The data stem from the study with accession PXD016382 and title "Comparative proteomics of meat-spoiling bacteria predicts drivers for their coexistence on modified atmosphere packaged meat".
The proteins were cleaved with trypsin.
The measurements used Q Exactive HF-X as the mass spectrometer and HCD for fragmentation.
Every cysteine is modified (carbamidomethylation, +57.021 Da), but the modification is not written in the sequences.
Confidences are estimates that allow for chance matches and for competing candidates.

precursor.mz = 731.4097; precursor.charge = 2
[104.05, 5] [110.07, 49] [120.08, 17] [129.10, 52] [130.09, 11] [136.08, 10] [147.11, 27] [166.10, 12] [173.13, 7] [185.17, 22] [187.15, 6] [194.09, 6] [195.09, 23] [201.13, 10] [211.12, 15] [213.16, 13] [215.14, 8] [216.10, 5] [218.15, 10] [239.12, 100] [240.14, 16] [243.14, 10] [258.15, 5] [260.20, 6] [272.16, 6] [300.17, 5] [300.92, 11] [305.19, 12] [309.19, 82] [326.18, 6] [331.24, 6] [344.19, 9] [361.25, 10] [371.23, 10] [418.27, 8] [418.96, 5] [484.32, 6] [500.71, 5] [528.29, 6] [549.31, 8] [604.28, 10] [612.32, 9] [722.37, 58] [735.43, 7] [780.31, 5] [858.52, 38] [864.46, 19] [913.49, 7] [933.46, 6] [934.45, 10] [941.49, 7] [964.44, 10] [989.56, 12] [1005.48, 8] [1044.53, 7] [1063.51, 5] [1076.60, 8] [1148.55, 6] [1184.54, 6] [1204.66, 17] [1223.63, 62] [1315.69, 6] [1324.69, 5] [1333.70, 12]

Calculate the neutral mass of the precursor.
(m/z − 1.00728) × 2 = 1460.805 Da.

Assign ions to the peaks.
129.10	y(1)-H2O+
858.52	y(8)+
147.11	y(1)+
1204.66	y(11)+
240.14	b(2)-H2O+
1333.70	y(12)+
989.56	y(9)+
305.19	y(3)+
130.09	y(1)-NH3+
201.13	y(2)-NH3+
218.15	y(2)+
604.28	b(5)+
418.27	y(4)+
549.31	y(5)+
1044.53	b(9)+
913.49	b(8)+
272.16	int LSA
1315.69	b(12)+
258.15	b(2)+
104.05	Imm-M

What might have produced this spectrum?
* KESQMPVLMLSAK	90%

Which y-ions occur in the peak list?
y1, y2, y3, y4, y5, y8, y9, y11 and y12.

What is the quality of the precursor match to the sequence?
The calculated m/z is 731.3938, so the error is +21.7 ppm.

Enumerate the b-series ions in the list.
b2, b5, b8, b9 and b12.

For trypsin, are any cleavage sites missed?
1, namely after K1.